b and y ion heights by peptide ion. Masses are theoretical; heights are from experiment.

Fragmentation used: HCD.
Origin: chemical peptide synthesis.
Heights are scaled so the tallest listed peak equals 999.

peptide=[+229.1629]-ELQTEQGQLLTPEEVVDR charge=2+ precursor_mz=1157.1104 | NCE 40
(175.12,809) = y1, (290.15,70) = y2, (359.21,999) = b1, (389.21,90) = y3, (472.30,519) = b2,
(488.28,270) = y4, (600.36,599) = b3, (617.33,230) = y5, (701.40,260) = b4, (746.37,30) = y6,
(830.45,350) = b5, (843.42,470) = y7, (944.47,170) = y8, (958.50,210) = b6, (1015.53,180) = b7,
(1057.55,160) = y9, (1143.58,350) = b8, (1170.64,130) = y10, (1256.67,160) = b9, (1298.70,40) = y11,
(1355.72,180) = y12, (1369.75,80) = b10, (1470.80,30) = b11, (1483.78,90) = y13, (1612.82,70) = y14,
(1713.87,90) = y15, (1841.92,30) = y16, (1955.01,40) = y17

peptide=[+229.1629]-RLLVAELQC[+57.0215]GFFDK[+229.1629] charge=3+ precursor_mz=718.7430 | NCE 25
(356.26,50) = b4++, (376.28,539) = y1, (391.78,40) = b5++, (456.30,260) = b6++, (491.30,490) = y2,
(501.75,190) = y6++, (512.84,370) = b7++, (565.78,120) = y7++, (576.87,999) = b8++, (622.32,50) = y8++,
(638.37,909) = y3, (656.88,699) = b9++, (685.39,539) = b10++, (711.51,40) = b4, (758.93,899) = b11++,
(782.54,40) = b5, (785.44,250) = y4, (832.46,330) = b12++, (842.46,699) = y5, (889.98,430) = b13++,
(911.59,140) = b6, (1002.49,549) = y6, (1024.67,200) = b7, (1130.55,160) = y7, (1152.73,260) = b8,
(1243.63,70) = y8

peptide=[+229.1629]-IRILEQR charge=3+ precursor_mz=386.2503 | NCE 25
(175.12,320) = y1, (250.18,490) = b2++, (273.16,40) = y4++, (303.18,909) = y2, (306.72,60) = b3++,
(329.70,20) = y5++, (343.25,80) = b1, (363.27,210) = b4++, (407.75,30) = y6++, (427.79,999) = b5++,
(432.22,340) = y3, (491.82,250) = b6++, (545.30,210) = y4, (658.39,120) = y5

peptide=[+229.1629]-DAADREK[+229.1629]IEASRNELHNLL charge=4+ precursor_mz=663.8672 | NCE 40
(132.10,141) = y1, (245.19,141) = y2, (345.20,830) = b1, (379.70,197) = b5++, (415.57,56) = b7+++,
(416.23,197) = b2, (444.22,56) = b6++, (453.27,70) = b8+++, (487.27,197) = b3, (496.29,197) = y4,
(504.78,605) = y8++, (519.96,56) = b10+++, (548.97,28) = b11+++, (601.00,113) = b12+++, (602.30,619) = b4,
(622.85,84) = b7++, (639.02,211) = b13+++, (648.34,42) = y11++, (679.40,70) = b8++, (682.03,999) = b14+++,
(719.73,352) = b15+++, (743.92,98) = b9++, (765.41,324) = b16+++, (779.44,56) = b10++, (803.43,253) = b17+++

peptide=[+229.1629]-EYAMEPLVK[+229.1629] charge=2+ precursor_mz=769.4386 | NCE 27
(359.21,420) = b1, (376.28,609) = y1, (475.34,170) = y2, (522.28,230) = b2, (588.43,30) = y3,
(593.31,310) = b3, (685.48,999) = y4, (724.35,280) = b4, (814.52,200) = y5, (853.40,749) = b5,
(945.56,150) = y6, (950.45,20) = b6, (1016.60,130) = y7, (1063.53,100) = b7, (1162.60,120) = b8,
(1179.66,150) = y8

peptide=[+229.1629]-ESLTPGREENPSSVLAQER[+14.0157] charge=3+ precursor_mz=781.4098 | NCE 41
(189.13,999) = y1, (318.18,90) = y2, (359.21,400) = b1, (446.24,460) = b2, (485.78,100) = b7++,
(517.27,230) = y4, (550.30,40) = b8++, (559.33,529) = b3, (614.82,220) = b9++, (630.36,270) = y5,
(660.38,769) = b4, (671.84,270) = b10++, (720.37,40) = b11++, (729.43,100) = y6, (763.89,120) = b12++,
(764.89,30) = y13++, (793.40,170) = y14++, (807.40,420) = b13++, (814.45,30) = b6, (816.46,180) = y7,
(841.93,130) = y15++, (856.94,180) = b14++, (892.45,40) = y16++, (903.49,160) = y8, (913.48,120) = b15++,
(949.00,70) = b16++, (992.51,140) = y18++, (1000.54,430) = y9, (1114.59,130) = y10, (1243.63,70) = y11,
(1372.67,70) = y12